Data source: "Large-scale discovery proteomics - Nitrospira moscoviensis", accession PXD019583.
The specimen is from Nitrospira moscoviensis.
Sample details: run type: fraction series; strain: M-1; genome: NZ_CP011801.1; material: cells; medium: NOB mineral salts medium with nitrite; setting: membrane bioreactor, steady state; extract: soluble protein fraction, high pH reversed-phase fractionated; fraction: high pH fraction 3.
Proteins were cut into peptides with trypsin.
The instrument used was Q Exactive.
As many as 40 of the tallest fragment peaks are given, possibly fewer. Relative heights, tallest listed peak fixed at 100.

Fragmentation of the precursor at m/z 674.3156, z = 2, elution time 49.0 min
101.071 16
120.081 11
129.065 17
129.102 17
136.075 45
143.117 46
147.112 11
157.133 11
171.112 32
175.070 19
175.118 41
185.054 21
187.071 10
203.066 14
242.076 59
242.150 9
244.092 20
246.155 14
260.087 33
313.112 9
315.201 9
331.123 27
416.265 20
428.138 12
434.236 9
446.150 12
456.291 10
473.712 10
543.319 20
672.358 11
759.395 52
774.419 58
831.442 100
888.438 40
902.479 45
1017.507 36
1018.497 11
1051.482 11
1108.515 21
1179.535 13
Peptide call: DSGADAGPNFGLAR (confident, 99%)
Modified residues: none | Theoretical neutral mass: 1346.6215 Da | Error: -3.6 ppm | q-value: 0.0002 | Neutral mass: 1346.617 Da | Stretches of unproven order: D1-S2, P8-L12
Labelled peaks: int GA-CO at 101.071, imm(F) at 120.081, int GA at 129.065, int GL-CO at 143.117, int GL at 171.112, a2 at 175.070, y1 at 175.118, b2-H2O at 185.054, int AD at 187.071, b2 at 203.066, b3-H2O at 242.076, int GLA at 242.150, int GAD at 244.092, y2 at 246.155, b3 at 260.087, b4-H2O at 313.112, b4 at 331.123, b5-H2O at 428.138, b5 at 446.150, y7 at 774.419, y8 at 831.442, y9 at 902.479, y10 at 1017.507